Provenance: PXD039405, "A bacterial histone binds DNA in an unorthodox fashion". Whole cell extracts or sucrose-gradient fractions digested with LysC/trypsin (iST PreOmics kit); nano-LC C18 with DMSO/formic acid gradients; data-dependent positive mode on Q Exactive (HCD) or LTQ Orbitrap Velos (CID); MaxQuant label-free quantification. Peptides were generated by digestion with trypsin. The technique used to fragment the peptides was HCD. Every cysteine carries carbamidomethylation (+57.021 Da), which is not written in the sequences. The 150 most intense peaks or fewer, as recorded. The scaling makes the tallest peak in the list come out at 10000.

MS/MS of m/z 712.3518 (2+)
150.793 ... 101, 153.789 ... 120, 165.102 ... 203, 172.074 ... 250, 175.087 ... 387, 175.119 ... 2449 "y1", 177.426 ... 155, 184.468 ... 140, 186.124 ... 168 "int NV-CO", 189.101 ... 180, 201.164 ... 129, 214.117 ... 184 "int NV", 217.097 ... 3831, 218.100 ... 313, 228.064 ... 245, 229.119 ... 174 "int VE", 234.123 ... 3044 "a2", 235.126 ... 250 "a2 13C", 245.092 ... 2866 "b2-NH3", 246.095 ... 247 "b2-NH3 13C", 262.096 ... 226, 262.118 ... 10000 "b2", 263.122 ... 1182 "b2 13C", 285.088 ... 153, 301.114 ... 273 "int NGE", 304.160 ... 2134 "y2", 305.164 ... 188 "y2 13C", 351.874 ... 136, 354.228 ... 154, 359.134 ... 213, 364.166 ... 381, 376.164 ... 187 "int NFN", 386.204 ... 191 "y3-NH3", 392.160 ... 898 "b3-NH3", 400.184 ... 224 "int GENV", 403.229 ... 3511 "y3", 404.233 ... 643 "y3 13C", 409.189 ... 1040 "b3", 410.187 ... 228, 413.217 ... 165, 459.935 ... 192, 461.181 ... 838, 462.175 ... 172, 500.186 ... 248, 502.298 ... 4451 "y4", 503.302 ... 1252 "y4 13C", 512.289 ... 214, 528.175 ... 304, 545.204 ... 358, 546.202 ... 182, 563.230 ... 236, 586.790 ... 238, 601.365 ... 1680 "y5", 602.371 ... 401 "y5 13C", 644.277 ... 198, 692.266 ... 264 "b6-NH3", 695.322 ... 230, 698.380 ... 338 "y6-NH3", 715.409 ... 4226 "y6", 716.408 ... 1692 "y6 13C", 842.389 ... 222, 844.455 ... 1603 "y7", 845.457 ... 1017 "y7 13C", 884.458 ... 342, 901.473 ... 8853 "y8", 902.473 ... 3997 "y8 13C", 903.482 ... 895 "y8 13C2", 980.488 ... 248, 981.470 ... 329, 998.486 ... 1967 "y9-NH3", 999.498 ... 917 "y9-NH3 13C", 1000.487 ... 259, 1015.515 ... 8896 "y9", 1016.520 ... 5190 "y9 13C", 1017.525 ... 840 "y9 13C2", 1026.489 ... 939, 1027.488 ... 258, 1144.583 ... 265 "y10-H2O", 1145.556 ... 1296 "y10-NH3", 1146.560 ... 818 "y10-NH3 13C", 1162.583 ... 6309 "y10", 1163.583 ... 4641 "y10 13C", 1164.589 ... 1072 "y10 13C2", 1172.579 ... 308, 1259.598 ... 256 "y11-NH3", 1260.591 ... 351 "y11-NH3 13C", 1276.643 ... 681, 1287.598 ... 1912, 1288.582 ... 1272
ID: FNFNGENVVVER (firm, 99%)
Modified residues: none; Formula: C63H94N18O20; Calculated mass: 1422.6892 Da; Precursor mass error: -0.1 ppm; Backbone bonds with an ion: 10 of 11; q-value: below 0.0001; From protein: Electron transfer flavoprotein subunit beta (B9G79_00050, A0A1Z3N3K9); Residues: 147-158; Protein's organism: Bdellovibrio bacteriovorus; Precursor neutral mass: 1422.689 Da; Residues the ladder does not order: F1-N2